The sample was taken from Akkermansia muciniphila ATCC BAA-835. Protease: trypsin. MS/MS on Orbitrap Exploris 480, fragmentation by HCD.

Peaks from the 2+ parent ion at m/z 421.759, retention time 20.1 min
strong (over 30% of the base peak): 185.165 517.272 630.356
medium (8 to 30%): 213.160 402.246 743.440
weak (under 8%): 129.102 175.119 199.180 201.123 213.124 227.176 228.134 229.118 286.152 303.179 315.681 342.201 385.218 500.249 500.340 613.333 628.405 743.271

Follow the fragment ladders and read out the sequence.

Precursor (2+) at m/z 421.759: neutral mass 841.503 Da.

y ions in order from the C-terminus, measured from water plus a proton (19.018):
y1 175.119: +156.101 = R
y2 303.179: +128.060 = Q
y3 402.246: +99.067 = V
y4 517.272: +115.026 = D
y5 630.356: +113.084 = L/I
y6 743.440: +113.084 = L/I
From the final y ion to the whole peptide (MH+): 99.07 = V

The matched peptide is VLLDVQR, calculated mass 841.502 Da. The mass differences alone cannot distinguish L from I.

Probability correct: 0.99
Assigned peaks: y1 175.119, a2 185.165, int. LL-CO 199.180, int. LD-CO 201.123, b2 213.160, int. LL 227.176, int. VQ 228.134, int. LD 229.118, y2-NH3 286.152, y2 303.179, y5++ 315.681, int. LLD 342.201, y3-NH3 385.218, y3 402.246, y4-NH3 500.249, y4 517.272, y5-NH3 613.333, y5 630.356, y6 743.440